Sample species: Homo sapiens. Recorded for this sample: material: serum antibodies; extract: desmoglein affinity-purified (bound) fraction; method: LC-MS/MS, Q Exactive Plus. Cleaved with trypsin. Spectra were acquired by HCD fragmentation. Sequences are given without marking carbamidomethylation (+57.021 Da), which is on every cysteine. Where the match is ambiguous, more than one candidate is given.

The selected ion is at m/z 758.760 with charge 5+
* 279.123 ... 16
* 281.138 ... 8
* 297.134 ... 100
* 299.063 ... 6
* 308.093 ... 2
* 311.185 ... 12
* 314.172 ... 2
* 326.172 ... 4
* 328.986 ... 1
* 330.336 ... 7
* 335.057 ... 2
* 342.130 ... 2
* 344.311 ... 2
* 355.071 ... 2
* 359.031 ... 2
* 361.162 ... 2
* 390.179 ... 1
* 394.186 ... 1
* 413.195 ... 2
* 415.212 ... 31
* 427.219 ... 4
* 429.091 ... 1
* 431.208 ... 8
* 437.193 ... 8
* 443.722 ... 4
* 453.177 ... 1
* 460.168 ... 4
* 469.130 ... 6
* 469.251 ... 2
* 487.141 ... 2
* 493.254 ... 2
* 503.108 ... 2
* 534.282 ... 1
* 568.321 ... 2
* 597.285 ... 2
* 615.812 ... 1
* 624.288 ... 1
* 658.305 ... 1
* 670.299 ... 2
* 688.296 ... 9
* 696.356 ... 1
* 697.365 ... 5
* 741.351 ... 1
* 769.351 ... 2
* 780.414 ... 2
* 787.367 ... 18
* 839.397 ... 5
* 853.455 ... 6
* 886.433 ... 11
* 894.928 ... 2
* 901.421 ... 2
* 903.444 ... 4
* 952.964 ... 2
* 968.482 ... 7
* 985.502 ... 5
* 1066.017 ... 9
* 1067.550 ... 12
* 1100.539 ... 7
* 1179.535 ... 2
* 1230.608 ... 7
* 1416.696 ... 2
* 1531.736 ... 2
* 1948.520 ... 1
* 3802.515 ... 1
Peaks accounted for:
internal VVD	314.172
internal PEV	326.172
internal EDP	342.130
internal QFN	390.179
b4	427.219
internal SQED	460.168
y4	469.251
y10^2+	534.282
y5	568.321
y11^2+	615.812
b6	688.296
y6	697.365
b7-H2O	769.351
b7	787.367
y14^2+	839.397
y8	853.455
b8	886.433
y15-NH3^2+	894.928
y15^2+	903.444
y16^2+	952.964
y9	968.482
b9	985.502
y18^2+	1066.017
y10	1067.550
b10	1100.539
y20-NH3^2+	1179.535
y11	1230.608
y12	1416.696
Putative IDs:
  TPEVTCVVVDVSQEDPEVQFNWYVDGVEVHNAK via the M+1 peak (confidence 80%)
  TPEVTCVVVDVSQ[+0.9840]EDPEVQFNWYVDGVEVHNAK (confidence 10%)
Source protein: Immunoglobulin heavy constant gamma 4 (IGHG4, P01861) | Organism: Homo sapiens | Observed mass: 3788.764 Da (M+1 peak)